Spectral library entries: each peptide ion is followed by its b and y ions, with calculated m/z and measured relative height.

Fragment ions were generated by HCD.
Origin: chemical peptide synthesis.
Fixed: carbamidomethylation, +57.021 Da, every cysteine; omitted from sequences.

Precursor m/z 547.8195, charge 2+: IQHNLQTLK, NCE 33
147.113   398 "y1"
242.150   169 "b2"
260.197   130 "y2"
361.245   89 "y3"
379.209   134 "b3"
427.248   774 "y7^2+"
489.303   73 "y4"
493.252   141 "b4"
602.387   175 "y5"
716.430   514 "y6"
853.489   1000 "y7"

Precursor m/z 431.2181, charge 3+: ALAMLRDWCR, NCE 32
175.119   84 "y1"
185.128   102 "b2"
256.166   11 "b3"
335.150   13 "y2"
396.682   12 "y5^2+"
453.224   52 "y6^2+"
518.744   158 "y7^2+"
521.229   117 "y3"
554.263   1000 "y8^2+"
610.805   126 "y9^2+"
636.256   49 "y4"

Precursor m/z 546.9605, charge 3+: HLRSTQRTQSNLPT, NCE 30
120.066   5 "y1"
217.118   672 "y2"
251.150   4 "b2"
330.202   16 "y3"
407.251   3 "b3"
440.249   6 "b7^2+"
490.773   3 "b8^2+"
554.802   8 "b9^2+"
598.318   17 "b10^2+"
655.340   623 "b11^2+"
694.866   8 "y12^2+"
711.882   1000 "b12^2+"
751.408   7 "y13^2+"